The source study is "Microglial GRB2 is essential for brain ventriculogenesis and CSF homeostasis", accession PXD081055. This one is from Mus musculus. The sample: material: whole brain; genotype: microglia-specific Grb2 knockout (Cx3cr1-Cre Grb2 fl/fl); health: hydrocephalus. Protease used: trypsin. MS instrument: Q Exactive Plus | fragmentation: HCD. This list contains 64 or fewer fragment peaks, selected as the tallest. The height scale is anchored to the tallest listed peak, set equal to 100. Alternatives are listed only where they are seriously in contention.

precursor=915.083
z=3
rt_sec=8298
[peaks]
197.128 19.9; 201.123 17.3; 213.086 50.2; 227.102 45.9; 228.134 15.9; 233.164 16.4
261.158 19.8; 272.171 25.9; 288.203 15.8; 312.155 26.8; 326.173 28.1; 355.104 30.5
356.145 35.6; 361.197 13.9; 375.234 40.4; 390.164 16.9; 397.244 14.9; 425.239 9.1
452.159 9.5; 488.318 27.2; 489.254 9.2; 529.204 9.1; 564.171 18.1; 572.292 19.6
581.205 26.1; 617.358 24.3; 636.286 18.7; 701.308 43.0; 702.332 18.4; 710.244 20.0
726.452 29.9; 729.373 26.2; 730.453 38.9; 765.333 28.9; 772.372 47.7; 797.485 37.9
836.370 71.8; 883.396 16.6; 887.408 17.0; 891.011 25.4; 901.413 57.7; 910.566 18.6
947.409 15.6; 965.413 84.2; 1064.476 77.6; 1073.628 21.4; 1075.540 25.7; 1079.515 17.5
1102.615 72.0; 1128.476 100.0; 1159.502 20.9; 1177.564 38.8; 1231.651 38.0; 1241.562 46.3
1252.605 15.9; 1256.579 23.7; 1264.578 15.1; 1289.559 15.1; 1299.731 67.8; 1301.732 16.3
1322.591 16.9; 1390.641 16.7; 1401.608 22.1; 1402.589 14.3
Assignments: {"361.197": "y2 +WR", "489.254": "y3 +Q", "636.286": "y4 +M(ox)", "765.333": "y5 +E", "836.370": "y6 +A", "965.413": "y7 +E", "1128.476": "y8 +Y", "1241.562": "y9 +I", "1322.591": "y22++", "197.128": "b2 +VP", "312.155": "b3 +D", "425.239": "b4 +I", "572.292": "y4-CH4SO", "772.372": "y6-CH4SO", "901.413": "y7-CH4SO", "947.409": "y7-H2O", "1064.476": "y8-CH4SO", "1177.564": "y9-CH4SO", "397.244": "a4", "326.173": "int. PDI"}
Proposed peptide: VPDITECKEGDVLCIYEAEM(ox)QWR
Confidence in the match: 0.99
PTMs: oxidation on M20
Elemental formula: C118H183N29O40S3
Matched intensity: 40%
Cleavages seen: 12 of 22
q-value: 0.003
Observed mass: 2742.227 Da
Order not shown by the fragments: T5-C14, W22-R23